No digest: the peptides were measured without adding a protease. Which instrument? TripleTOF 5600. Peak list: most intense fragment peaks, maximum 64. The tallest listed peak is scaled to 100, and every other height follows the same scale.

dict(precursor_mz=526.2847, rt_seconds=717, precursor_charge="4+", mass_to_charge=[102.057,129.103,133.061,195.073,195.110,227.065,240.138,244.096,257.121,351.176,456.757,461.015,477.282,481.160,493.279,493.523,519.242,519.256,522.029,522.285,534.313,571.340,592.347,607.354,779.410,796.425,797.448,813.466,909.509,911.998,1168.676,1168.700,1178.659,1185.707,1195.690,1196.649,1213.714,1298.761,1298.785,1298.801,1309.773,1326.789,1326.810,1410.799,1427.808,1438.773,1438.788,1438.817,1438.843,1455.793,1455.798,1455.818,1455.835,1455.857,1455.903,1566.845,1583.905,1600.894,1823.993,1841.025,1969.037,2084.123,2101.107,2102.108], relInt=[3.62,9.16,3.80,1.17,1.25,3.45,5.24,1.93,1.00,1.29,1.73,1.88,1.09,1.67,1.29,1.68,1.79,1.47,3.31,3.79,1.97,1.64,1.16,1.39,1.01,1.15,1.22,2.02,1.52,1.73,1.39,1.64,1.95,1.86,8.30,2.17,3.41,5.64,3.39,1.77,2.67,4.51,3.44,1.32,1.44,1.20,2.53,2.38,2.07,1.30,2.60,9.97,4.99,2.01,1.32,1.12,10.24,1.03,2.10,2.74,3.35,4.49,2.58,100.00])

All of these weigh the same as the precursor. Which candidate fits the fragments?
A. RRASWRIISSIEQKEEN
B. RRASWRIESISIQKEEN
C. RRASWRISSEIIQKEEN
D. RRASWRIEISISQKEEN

It is A, RRASWRIISSIEQKEEN. Looking at matched b and y ions, we get 10 for A, 7 for B, 7 for C and 8 for D.

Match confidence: high
Explained peaks: y(1) (133.061), y(4) (519.242), b(6) (813.466), b(10) (1213.714), b(10)++ (607.354), b(11) (1326.789), b(12) (1455.818), b(13) (1583.905), b(14)+++ (571.340), b(15) (1841.025), y(2)-H2O (244.096), b(6)-NH3 (796.425), b(7)-NH3 (909.509), b(10)-H2O (1195.690), b(10)-NH3 (1196.649), b(11)-NH3 (1309.773), b(12)-NH3 (1438.788), b(13)-NH3 (1566.845), b(15)-NH3 (1823.993), b(15)-H2O++ (911.998), a(10) (1185.707), a(11) (1298.785), p-NH3++++ (522.029), Imm-E (102.057), p-NH3++++ M+1 (522.285)